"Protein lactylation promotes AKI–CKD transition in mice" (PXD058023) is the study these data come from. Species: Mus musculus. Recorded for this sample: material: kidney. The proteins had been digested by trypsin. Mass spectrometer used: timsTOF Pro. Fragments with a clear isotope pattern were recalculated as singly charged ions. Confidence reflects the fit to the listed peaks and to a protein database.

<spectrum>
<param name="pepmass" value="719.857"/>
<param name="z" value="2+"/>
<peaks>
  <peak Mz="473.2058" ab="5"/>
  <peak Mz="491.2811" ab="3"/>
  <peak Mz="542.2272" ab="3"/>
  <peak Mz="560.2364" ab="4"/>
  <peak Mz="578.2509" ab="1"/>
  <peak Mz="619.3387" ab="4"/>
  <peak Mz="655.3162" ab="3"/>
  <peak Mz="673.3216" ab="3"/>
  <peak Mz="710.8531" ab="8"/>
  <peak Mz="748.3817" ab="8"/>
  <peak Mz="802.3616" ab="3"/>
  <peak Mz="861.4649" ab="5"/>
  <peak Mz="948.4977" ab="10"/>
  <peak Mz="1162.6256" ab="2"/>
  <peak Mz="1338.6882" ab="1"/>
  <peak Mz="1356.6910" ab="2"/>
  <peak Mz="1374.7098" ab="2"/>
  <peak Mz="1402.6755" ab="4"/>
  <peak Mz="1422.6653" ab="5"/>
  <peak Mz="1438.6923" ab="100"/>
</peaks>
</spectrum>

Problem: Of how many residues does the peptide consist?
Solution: Residues: 12.

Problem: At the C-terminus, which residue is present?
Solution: Lysine, written K.

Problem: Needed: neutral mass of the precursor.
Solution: By the relation M = (m/z − 1.00728) × 2, M is 1437.699 Da.

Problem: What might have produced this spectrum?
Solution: EM[+15.9949]K[+86.0368]SLEQSGSLK 0.90

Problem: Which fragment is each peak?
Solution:
948.4977  y(9)
748.3817  y(7)
710.8531  p-H2O^2
861.4649  y(8)
473.2058  b(3)-H2O
560.2364  b(4)-H2O
619.3387  y(6)
491.2811  y(5)
673.3216  b(5)-H2O
802.3616  b(6)-H2O
1162.6256  y(10)
578.2509  b(4)

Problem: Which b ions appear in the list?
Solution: b4.

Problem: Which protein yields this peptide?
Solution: Lambda-crystallin homolog (Cryl1, Q99KP3), residues 52 to 63.

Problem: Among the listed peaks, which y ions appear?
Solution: y5, y6, y7, y8, y9 and y10.

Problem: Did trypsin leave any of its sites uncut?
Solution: Missed sites: 0.